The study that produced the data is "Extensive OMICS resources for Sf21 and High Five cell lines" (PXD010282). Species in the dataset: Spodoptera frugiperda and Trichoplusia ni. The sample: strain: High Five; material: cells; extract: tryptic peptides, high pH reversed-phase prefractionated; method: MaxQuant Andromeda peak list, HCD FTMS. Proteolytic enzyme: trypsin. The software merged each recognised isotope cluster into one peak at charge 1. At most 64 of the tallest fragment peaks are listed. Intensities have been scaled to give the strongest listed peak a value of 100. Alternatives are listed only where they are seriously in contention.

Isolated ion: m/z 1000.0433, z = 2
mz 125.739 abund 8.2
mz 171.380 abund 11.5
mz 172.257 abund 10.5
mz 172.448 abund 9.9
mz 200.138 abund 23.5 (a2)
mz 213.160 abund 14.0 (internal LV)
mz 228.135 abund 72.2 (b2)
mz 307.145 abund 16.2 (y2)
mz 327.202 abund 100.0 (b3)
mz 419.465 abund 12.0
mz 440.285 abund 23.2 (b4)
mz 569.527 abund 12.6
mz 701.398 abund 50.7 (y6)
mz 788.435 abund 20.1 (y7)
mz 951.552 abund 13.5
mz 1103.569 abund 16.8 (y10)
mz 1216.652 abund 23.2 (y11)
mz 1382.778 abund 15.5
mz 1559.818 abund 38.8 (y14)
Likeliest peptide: NLVLVDELDSLSPILAC[Carbamidomethyl]K
Assignment confidence: probable, 90%
Mods: carbamidomethylation on C17 | Monoisotopic mass: 1998.0707 Da | Error: +0.7 ppm | Cleavages seen: 8 of 17 | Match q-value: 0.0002